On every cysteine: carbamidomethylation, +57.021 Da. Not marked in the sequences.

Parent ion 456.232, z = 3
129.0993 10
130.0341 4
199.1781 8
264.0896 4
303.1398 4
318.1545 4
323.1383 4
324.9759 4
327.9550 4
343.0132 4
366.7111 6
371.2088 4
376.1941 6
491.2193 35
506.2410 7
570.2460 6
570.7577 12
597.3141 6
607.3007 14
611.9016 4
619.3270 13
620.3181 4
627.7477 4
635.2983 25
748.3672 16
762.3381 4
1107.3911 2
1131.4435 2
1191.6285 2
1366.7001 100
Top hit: YRWELKDSNR, high, 99%
Calculated mass: 1365.6789 Da | Intensity explained: 39% | Measured neutral mass: 1365.674 Da | Order not shown by the fragments: Y1-W3, S8-R10
Ions assigned:
y4	491.2193
b4	635.2983
b5	748.3672
a4	607.3007
y5	619.3270
b3	506.2410
y3	376.1941
b2-NH3	303.1398
b4++	318.1545

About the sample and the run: Origin (species): Sus scrofa domesticus. Sample details: material: spermatozoa. Protease: trypsin. Acquisition was done on TripleTOF 5600.